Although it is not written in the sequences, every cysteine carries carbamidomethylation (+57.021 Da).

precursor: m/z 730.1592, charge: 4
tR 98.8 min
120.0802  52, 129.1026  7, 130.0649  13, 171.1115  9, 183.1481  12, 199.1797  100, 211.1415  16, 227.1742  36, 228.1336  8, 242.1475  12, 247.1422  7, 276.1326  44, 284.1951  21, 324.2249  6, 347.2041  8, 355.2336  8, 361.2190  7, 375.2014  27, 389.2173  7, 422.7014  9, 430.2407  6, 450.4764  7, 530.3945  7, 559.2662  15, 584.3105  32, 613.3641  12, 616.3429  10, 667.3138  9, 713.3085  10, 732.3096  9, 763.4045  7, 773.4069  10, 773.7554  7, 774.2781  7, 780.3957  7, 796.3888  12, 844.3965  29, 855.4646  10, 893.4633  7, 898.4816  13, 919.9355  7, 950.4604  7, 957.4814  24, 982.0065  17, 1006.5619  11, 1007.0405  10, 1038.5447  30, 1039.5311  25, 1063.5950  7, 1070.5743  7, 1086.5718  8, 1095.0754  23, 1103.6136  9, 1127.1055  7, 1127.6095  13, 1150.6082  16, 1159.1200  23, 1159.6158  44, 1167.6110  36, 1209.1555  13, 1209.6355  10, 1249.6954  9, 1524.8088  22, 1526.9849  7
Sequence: ILGAFVQIITFRDYLPILLGDHM[Oxidation]QK (confidence 99%)
Mods: oxidation on M23; Calculated mass: 2916.5936 Da; Error: +4.8 ppm; Intensity explained: 70%; Backbone bonds with an ion: 12 of 24; Precursor neutral mass: 2916.608 Da; Order not fixed by the main ion series: F5-V6, T10-L15, L19-D21, H22-K25
Labelled peaks:
imm F	120.0802
y1-H2O	129.1026
internal LG	171.1115
internal LP-CO	183.1481
a2	199.1797
internal LP	211.1415
b2	227.1742
internal VQ	228.1336
internal QI	242.1475
internal FV	247.1422
internal GAF	276.1326
b3	284.1951
internal LPI	324.2249
b4	355.2336
internal FVQ	375.2014
internal LGAF	389.2173
y7++	422.7014
y4	559.2662
y10++	584.3105
y6-CH4SO	667.3138
y6-H2O	713.3085
y7-CH4SO	780.3957
y7	844.3965
y8	957.4814
y16++	982.0065
y9-CH4SO	1006.5619
y17++	1038.5447
y9	1070.5743
y18-NH3++	1086.5718
y18++	1095.0754
y10-CH4SO	1103.6136
y19++	1159.1200
y19++ M+1	1159.6158
y10	1167.6110

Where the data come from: The sample material stems from Homo sapiens. The peptides result from digestion with trypsin. Tandem mass spectra were obtained by HCD.